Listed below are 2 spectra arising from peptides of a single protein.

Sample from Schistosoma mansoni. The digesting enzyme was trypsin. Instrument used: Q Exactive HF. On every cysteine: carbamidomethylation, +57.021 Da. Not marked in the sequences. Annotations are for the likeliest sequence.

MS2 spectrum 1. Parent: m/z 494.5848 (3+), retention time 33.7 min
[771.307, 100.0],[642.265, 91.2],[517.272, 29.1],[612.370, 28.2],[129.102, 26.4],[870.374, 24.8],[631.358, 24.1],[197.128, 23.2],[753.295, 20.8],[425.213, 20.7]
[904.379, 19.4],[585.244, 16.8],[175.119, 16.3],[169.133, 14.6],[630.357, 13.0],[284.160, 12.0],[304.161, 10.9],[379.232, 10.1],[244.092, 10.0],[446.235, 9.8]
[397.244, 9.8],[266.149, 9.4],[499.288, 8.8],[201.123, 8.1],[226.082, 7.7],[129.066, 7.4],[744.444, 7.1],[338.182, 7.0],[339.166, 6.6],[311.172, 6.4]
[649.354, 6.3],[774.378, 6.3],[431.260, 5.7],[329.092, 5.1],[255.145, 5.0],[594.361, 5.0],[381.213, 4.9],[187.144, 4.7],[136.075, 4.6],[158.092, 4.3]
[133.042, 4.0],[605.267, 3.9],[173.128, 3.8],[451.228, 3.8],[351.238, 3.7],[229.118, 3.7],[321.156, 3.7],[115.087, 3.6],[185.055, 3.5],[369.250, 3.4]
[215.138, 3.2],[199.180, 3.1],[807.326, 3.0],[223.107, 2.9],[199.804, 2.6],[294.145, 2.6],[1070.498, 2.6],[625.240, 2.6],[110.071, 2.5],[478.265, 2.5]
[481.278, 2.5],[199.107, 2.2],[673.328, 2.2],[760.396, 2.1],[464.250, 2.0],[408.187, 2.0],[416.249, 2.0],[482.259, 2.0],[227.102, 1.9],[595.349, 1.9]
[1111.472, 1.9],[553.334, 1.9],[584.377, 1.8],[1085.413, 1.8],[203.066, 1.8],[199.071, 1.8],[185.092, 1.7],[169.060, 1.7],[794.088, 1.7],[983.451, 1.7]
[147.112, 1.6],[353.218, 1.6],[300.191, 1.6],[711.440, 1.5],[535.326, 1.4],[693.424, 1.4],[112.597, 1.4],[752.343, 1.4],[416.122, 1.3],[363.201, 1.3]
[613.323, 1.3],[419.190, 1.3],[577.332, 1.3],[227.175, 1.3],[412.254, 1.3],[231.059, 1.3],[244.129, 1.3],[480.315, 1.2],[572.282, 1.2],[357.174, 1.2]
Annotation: 175.119 is y1 +R | 338.182 is y2 +Y | 425.213 is y3 +S | 585.244 is y4 +C | 642.265 is y5 +G | 771.307 is y6 +E | 870.374 is y7 +V | 983.451 is y8 +I | 1070.498 is y9 +S | 412.254 is b4 | 499.288 is b5 +S | 612.370 is b6 +I | 711.440 is b7 +V | 158.092 is y1-NH3 | 321.156 is y2-NH3 | 408.187 is y3-NH3 | 625.240 is y5-NH3 | 753.295 is y6-H2O | 199.107 is b2-NH3 | 481.278 is b5-H2O | 482.259 is b5-NH3 | 594.361 is b6-H2O | 595.349 is b6-NH3 | 693.424 is b7-H2O | 584.377 is a6 | 169.133 is int. PV-CO | 173.128 is int. SI-CO | 197.128 is int. PV | 201.123 is int. SI | 229.118 is int. VE | 266.149 is int. PVS-H2O | 284.160 is int. PVS | 300.191 is int. VSI | 397.244 is int. PVSI | 133.042 is imm(C(cam)) | 136.075 is imm(Y)
Best match: SKPVSIVEGCSYR
ID confidence: very likely
Probably mixed in: ENLLASSPR, charge 2, m/z 493.77; its peaks: 244.092 is b2 | 357.174 is b3 | 446.235 is y4 | 517.272 is y5 | 630.357 is y6

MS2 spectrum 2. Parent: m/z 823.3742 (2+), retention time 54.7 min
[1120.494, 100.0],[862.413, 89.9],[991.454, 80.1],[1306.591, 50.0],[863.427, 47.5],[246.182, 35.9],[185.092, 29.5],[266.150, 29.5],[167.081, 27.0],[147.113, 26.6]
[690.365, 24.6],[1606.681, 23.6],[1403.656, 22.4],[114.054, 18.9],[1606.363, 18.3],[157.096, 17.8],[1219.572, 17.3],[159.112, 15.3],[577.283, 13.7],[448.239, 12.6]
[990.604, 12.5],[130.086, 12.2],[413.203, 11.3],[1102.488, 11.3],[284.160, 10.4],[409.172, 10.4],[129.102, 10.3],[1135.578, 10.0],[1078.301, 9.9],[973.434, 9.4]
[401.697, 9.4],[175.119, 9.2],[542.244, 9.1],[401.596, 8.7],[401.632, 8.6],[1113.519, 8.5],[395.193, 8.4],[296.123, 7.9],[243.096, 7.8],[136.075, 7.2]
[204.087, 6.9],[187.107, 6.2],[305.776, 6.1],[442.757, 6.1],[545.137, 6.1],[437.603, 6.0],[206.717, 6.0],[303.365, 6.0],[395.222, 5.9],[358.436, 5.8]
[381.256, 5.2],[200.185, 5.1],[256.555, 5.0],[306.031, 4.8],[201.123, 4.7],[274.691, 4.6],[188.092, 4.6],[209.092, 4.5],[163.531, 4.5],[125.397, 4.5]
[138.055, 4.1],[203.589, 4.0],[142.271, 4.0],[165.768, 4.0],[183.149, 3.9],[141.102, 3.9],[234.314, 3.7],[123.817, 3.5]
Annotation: 147.113 is y1 +K | 246.182 is y2 +V | 448.239 is y4 +SD | 577.283 is y5 +E | 690.365 is y6 +L | 862.413 is y8 +GD | 991.454 is y9 +E | 1120.494 is y10 +E | 1219.572 is y11 +V | 1306.591 is y12 +S | 1403.656 is y13 +P | 114.054 is b1 +[Acetyl]-A | 243.096 is b2 +E | 129.102 is y1-H2O | 130.086 is y1-NH3 | 973.434 is y9-H2O | 1102.488 is y10-H2O | 409.172 is b4-H2O | 157.096 is int. PS-CO | 159.112 is int. SV-CO | 167.081 is int. PS-H2O | 185.092 is int. PS | 187.107 is int. SV | 266.150 is int. PSV-H2O | 284.160 is int. PSV | 413.203 is int. EPSV | 542.244 is int. PSVEE
Best match: [Acetyl]-AEPSVEEGDLESDVK
ID confidence: near certain

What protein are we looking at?
Rho GDP-dissociation inhibitor-related (G4VK76).

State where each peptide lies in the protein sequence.
AEPSVEEGDLESDVK (2-16), SKPVSIVEGCSYR (94-106).

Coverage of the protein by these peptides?
The covered part amounts to 28 of 200 residues (14%).